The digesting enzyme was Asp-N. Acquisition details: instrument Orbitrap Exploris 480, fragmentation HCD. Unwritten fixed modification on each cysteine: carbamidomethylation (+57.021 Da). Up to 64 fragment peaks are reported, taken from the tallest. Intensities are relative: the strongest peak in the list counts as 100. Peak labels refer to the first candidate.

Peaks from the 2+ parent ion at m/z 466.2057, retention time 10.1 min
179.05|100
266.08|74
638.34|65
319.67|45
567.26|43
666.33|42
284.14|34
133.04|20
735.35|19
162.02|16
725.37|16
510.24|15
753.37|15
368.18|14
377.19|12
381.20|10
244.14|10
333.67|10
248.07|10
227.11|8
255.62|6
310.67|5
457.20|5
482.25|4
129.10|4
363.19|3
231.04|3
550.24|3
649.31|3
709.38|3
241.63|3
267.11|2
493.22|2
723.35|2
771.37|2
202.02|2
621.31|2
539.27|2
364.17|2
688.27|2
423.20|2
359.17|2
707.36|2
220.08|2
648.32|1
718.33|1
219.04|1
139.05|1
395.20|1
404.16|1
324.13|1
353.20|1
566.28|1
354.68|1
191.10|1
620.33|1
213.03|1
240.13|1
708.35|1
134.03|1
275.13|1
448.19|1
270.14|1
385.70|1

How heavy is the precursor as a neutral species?
930.397 Da = 2 × (m/z − 1.00728).

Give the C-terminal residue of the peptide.
The residue is cysteine (C).

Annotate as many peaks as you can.
133.04	imm. C(cam)
179.05	y_1
227.11	b_2-17
244.14	b_2
248.07	y_2-18
255.62	b_4^2+
266.08	y_2
267.11	internal HE
275.13	b_5-18^2+
284.14	b_5^2+
324.13	internal HEG
333.67	b_6^2+
353.20	a_3
363.19	b_3-18
364.17	b_3-17
368.18	b_7-18^2+
377.19	b_7^2+
381.20	b_3
404.16	y_4-18
423.20	internal HEGV
457.20	prec-18^2+
482.25	a_4
493.22	b_4-17
510.24	b_4
539.27	a_5
550.24	b_5-17
567.26	b_5
638.34	a_6
648.32	b_6-18
649.31	b_6-17
666.33	b_6
688.27	y_6
725.37	a_7
735.35	b_7-18
753.37	b_7

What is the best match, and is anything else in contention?
SRHEGVSC, probability 0.99

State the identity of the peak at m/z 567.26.
Ion: b_5. m/z: 567.26. Corresponds to the first 5 residues (SRHEG), charge 1+.

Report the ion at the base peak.
m/z 179.05: y_1, the last residue (C), charge 1+.

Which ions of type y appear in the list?
y1, y2 and y6.